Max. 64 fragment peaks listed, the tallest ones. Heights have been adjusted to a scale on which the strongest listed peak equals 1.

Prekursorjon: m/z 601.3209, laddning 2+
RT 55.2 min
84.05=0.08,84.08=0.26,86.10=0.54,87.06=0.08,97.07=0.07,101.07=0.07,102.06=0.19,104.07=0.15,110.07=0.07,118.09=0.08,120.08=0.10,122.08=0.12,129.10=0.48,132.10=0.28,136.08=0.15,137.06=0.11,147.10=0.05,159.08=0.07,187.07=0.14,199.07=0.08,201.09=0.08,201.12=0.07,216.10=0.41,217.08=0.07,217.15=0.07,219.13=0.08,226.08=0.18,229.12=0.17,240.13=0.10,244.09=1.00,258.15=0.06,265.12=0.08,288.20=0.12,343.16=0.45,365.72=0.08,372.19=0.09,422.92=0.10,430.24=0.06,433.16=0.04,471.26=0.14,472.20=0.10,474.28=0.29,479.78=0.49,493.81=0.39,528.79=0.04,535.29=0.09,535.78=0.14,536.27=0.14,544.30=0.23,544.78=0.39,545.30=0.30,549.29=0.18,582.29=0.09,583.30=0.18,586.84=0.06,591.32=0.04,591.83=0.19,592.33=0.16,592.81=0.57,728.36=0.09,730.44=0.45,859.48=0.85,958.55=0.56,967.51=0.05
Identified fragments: 244.09: b2; 859.48: y6; 592.81: precursor-17(2+); 958.55: y7; 86.10: immonium L/I; 479.78: y7(2+); 730.44: y5; 343.16: b3; 216.10: a2; 474.28: y3; 132.10: y1; 84.08: immonium K-17; 544.30: y8(2+); 102.06: immonium E; 226.08: b2-18; 229.12: int EV; 288.20: y2; 472.20: b4; 240.13: int EK-18; 728.36: b6; 535.29: y8-18(2+); 582.29: b5-18; 87.06: a1; 365.72: y5(2+); 84.05: immonium E-18; 201.12: int EV-28; 101.07: immonium Q; 258.15: int EK; 430.24: y6(2+)
Best candidate: NEVEKQWRL (almost certain)
Modified residues: none; Mass error: +1.8 ppm; Share of listed intensity explained: 63%; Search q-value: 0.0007; Protein: Ninjurin-2 (NINJ2, Q9NZG7); Protein's organism: Homo sapiens; Measured neutral mass: 1200.627 Da

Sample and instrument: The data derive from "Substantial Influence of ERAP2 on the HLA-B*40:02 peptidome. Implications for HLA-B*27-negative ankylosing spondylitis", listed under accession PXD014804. Sample from Homo sapiens. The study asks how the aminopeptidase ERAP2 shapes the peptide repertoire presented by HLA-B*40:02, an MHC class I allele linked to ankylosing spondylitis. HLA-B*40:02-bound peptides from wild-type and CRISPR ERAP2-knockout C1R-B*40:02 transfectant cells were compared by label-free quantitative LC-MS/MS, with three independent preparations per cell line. Sample details: strain: HMy2.C1R transfected with HLA-B*40:02; material: B lymphoblastoid cells; extract: HLA class I-bound peptides (W6/32 immunoaffinity, acid elution). Note that the peptides were measured with no protease digestion. Fragmentation by HCD; spectra measured on Q Exactive.